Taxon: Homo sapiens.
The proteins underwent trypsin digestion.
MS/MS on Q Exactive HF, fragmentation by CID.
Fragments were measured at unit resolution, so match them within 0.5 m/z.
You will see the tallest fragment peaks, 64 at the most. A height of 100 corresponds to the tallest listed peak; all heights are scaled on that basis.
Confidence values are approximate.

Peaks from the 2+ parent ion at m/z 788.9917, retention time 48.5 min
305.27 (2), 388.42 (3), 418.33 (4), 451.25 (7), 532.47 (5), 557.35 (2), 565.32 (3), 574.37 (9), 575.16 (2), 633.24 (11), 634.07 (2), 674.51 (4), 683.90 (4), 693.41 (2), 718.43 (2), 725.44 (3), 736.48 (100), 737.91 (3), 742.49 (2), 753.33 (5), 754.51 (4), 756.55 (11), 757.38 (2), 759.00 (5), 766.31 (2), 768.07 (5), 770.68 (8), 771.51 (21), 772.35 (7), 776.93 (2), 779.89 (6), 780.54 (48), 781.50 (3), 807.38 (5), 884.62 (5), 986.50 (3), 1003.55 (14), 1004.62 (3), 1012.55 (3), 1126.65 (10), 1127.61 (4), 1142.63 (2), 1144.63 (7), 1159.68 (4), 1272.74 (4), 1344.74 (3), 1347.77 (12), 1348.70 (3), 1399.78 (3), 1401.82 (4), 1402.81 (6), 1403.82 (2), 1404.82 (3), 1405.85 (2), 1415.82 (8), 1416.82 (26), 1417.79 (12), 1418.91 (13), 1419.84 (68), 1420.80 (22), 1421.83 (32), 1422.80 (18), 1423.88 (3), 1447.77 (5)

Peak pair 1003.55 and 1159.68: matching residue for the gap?
The step is 156.13; arginine (R) has residue mass 156.10 and matches it.

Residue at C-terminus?
Lysine, K.

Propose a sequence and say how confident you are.
1) [+304.2071]-LRPVNQNK[+304.2071] (confidence 99%)

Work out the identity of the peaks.
451.25 = y_1, 565.32 = y_2, 693.41 = y_3, 807.38 = y_4, 1003.55 = y_6, 1159.68 = y_7, 418.33 = b_1, 574.37 = b_2, 770.68 = b_4, 884.62 = b_5, 1012.55 = b_6, 1126.65 = b_7, 986.50 = y_6-NH3, 1142.63 = y_7-NH3, 557.35 = b_2-NH3, 742.49 = a_4, 1004.62 = y_6 M+1, 1127.61 = b_7 M+1

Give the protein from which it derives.
RNA-binding protein FXR1 (FXR1, P51114), residues 112 to 119.